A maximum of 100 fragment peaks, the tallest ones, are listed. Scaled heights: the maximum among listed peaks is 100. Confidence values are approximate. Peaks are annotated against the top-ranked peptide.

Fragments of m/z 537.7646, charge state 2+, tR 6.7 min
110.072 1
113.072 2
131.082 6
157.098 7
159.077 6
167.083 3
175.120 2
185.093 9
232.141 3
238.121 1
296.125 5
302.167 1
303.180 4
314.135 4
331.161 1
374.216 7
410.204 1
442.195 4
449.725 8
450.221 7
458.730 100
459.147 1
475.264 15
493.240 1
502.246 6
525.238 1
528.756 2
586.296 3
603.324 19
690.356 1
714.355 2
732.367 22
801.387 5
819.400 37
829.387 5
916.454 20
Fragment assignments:
175.120,y1
232.141,y2
303.180,y3
374.216,y4
475.264,y5
603.324,y6
302.167,y6^2
732.367,y7
819.400,y8
410.204,y8^2
916.454,y9
458.730,y9^2
502.246,y10^2
159.077,b2
586.296,y6-NH3
714.355,y7-H2O
801.387,y8-H2O
449.725,y9-H2O^2
450.221,y9-NH3^2
493.240,y10-H2O^2
238.121,b3-H2O
131.082,a2
528.756,prec-H2O^2
157.098,int. SP-CO
167.083,int. SP-H2O
185.093,int. SP
296.125,int. PSE-H2O
314.135,int. PSE
442.195,int. PSEQ
ID: ASPSEQTAAGR
Match probability: 0.99
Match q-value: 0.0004; Observed mass: 1073.515 Da; Specificity: one end was not made by the enzyme; Residues whose order the peaks leave open: none

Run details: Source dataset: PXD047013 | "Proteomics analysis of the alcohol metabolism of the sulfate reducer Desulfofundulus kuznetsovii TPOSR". The sample comes from Desulfofundulus sp. TPOSR. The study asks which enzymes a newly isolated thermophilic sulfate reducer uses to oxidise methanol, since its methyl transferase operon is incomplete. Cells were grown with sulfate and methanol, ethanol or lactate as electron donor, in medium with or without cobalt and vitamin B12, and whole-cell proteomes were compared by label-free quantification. Experimental condition: strain: TPOSR (DSM 110707); genome: GCF_011393055.1; material: cells; time: mid-exponential phase. Proteolysis was carried out with trypsin. The measurements used Orbitrap Exploris 480 as the mass spectrometer and HCD for fragmentation.